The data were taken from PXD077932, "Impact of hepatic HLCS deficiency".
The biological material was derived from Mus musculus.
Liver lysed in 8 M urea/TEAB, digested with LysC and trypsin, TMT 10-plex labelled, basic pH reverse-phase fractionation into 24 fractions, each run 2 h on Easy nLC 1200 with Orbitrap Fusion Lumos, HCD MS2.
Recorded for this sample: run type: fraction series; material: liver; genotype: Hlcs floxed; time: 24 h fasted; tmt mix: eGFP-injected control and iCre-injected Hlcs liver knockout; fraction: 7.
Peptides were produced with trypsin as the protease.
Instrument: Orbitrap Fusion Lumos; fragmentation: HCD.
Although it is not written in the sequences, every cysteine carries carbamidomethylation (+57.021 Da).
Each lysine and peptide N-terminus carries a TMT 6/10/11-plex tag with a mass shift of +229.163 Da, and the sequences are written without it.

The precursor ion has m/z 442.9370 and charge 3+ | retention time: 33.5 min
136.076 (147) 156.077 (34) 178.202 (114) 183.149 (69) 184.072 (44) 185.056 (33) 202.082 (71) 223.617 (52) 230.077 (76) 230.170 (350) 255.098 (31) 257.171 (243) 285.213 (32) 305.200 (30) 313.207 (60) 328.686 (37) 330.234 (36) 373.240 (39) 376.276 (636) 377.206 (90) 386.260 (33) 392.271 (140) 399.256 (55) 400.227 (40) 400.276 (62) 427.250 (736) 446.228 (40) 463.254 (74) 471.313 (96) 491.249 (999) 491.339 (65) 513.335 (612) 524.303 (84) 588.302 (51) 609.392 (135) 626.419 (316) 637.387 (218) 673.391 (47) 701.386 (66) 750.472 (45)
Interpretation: M[+15.9949]NPIIHK - high, 99%
PTMs: oxidation on M1
Molecular formula: C54[13C]8H105N13[15N]2O14S
Calculated monoisotopic mass: 1325.7895 Da
Share of listed intensity explained: 77%
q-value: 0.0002
Measured neutral mass: 1325.789 Da
Order not shown by the fragments: none
Interpreted peaks: b2 at 491.249, b2-64 at 427.250, y1 at 376.276, y2 at 513.335, intact tag at 230.170, y3 at 626.419, y2^2 at 257.171, b4-64 at 637.387, y3-17 at 609.392, b1 at 377.206, b3-64 at 524.303, a2 at 463.254, b4 at 701.386, b3 at 588.302, a4 at 673.391, b5-64 at 750.472, y3-17^2 at 305.200